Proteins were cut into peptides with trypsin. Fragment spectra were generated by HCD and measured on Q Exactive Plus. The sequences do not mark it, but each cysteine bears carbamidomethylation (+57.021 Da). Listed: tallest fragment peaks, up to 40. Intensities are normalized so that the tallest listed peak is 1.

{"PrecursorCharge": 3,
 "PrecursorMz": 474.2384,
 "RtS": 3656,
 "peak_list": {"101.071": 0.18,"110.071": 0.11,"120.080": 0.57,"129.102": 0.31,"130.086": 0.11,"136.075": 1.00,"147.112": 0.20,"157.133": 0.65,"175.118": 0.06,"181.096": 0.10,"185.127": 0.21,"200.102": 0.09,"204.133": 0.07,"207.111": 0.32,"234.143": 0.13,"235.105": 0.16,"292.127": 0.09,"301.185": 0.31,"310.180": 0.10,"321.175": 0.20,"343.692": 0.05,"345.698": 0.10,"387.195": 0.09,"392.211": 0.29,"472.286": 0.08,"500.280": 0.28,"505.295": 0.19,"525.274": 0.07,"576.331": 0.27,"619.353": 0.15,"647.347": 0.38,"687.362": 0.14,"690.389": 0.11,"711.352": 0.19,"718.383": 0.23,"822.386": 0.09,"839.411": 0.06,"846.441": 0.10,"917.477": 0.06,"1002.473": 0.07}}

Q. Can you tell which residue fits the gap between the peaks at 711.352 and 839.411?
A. Delta = 128.059; match: glutamine (Q) (residue mass 128.059).

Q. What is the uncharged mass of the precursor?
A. Subtract 1.00728 from the m/z and multiply the result by 3: 1419.693 Da.

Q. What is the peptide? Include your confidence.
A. ALYAYQWSHPGK (99%)

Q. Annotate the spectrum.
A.
imm(Y)	136.075
a2	157.133
y1-H2O	129.102
y3	301.185
b2	185.127
y1	147.112
y6	711.352
imm(Q)	101.071
y1-NH3	130.086
imm(H)	110.071
y7-NH3	822.386
y5	525.274
y8	1002.473
y2	204.133
y7	839.411
Further peaks fit a co-eluting peptide: TRELFAQAIASSK/3 at m/z 474.60, with y2 234.143, y3 321.175, b3 387.195, y4 392.211, b4 500.280, y5 505.295, y6 576.331, b5 647.347, b6 718.383, b7 846.441, b8 917.477